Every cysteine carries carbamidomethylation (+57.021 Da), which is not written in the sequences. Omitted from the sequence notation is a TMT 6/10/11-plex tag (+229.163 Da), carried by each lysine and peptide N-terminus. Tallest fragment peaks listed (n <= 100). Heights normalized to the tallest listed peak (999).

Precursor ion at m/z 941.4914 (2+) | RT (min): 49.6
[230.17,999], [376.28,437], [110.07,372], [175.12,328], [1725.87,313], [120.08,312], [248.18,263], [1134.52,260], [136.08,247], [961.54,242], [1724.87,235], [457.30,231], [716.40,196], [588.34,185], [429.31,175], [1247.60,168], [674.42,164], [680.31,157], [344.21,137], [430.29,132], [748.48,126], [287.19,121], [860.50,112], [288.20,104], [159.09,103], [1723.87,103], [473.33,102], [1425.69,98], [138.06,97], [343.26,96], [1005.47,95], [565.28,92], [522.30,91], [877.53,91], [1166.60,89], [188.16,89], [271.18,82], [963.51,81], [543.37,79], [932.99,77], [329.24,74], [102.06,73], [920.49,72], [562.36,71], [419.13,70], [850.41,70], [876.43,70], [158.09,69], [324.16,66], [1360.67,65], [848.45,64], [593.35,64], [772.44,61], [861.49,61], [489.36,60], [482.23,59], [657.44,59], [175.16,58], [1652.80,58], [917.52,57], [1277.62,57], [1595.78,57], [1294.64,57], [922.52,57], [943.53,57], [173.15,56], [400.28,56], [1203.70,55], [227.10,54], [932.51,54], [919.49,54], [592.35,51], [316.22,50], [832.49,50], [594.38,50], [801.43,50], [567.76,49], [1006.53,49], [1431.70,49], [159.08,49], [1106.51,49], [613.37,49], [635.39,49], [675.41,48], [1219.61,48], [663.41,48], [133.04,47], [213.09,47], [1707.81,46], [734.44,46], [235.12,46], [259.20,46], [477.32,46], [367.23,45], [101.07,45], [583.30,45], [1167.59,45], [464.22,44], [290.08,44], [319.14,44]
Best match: GGLMQCEELIAYLR - 0.99
PTMs: only the fixed ones; Error: -0.5 ppm; Explained intensity: 45%; Bonds covered: 12 of 13; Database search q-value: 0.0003; Protein: Integrin alpha-V (ITGAV, P06756); Residues: 560-573
Marked peaks: y1 at 175.12, y2 at 288.20, y4 at 522.30, y5 at 635.39, y6 at 748.48, y7 at 877.53, y9 at 1166.60, y10 at 1294.64, y11 at 1425.69, y13 at 1595.78, b1 at 287.19, b2 at 344.21, b3 at 457.30, b4 at 588.34, b5 at 716.40, b6 at 876.43, b7 at 1005.47, b8 at 1134.52, b9 at 1247.60, b10 at 1360.67, y1-NH3 at 158.09, y2-NH3 at 271.18, y7-NH3 at 860.50, y10-NH3 at 1277.62, a1 at 259.20, a2 at 316.22, a3 at 429.31, a9 at 1219.61, prec-NH3²⁺ at 932.99, int CEE at 419.13, imm(Q) at 101.07, imm(E) at 102.06, imm(C(cam)) at 133.04, imm(Y) at 136.08, tag ion at 230.17

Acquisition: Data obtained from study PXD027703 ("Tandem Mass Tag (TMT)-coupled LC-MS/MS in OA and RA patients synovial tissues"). The sample derives from Homo sapiens. The enzyme used for digestion was trypsin. Instrument: Q Exactive, HCD.